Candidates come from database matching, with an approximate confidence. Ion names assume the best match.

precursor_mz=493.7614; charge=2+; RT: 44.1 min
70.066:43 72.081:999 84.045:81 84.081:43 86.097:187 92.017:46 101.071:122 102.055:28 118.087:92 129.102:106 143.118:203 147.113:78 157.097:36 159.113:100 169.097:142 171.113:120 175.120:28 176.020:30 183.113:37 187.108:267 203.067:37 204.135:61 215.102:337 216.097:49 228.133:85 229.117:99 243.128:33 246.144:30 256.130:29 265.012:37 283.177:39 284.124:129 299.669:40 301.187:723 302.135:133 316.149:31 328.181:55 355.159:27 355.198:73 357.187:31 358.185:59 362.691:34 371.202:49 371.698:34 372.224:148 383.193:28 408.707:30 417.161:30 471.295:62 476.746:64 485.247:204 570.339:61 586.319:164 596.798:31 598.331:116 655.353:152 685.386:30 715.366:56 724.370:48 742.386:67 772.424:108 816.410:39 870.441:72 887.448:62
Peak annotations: 147.113: y(1); 204.135: y(2); 301.187: y(3); 372.224: y(4); 471.295: y(5); 586.319: y(6); 685.386: y(7); 772.424: y(8); 887.448: y(9); 215.102: b(2); 302.135: b(3); 129.102: y(1)-H2O; 283.177: y(3)-H2O; 355.198: y(4)-NH3; 284.124: b(3)-H2O; 383.193: b(4)-H2O; 187.108: a(2); 485.247: prec-NH3^2+; 143.118: internal VA-CO; 169.097: internal AP; 171.113: internal VA; 203.067: internal DS; 417.161: internal DSVD; 70.066: immonium P; 72.081: immonium V; 84.081: immonium K-NH3
Match: VDSVDVAPGK, 0.99
PTMs: none
Formula: C42H71N11O16
Theoretical neutral mass: 985.5080 Da
Backbone bonds with an ion: 9 of 9
From protein: Copper chaperone PCu(A)C (PA3785, Q9HXL0)
Protein's organism: Pseudomonas aeruginosa
Apparently also in the isolation window: RAEQLGSQV [z=2] - 118.087: y(1); 246.144: y(2); 357.187: b(3); 598.331: b(5); 655.353: b(6); 742.386: b(7); 870.441: b(8)

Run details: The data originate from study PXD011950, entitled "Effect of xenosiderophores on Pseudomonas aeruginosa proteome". Sample source (organism): Pseudomonas aeruginosa PAO1. Experimental condition: strain: PAO1; material: cell lysate; medium: iron-starvation medium. The peptides come from proteins digested with trypsin. The mass spectrometer was Q Exactive.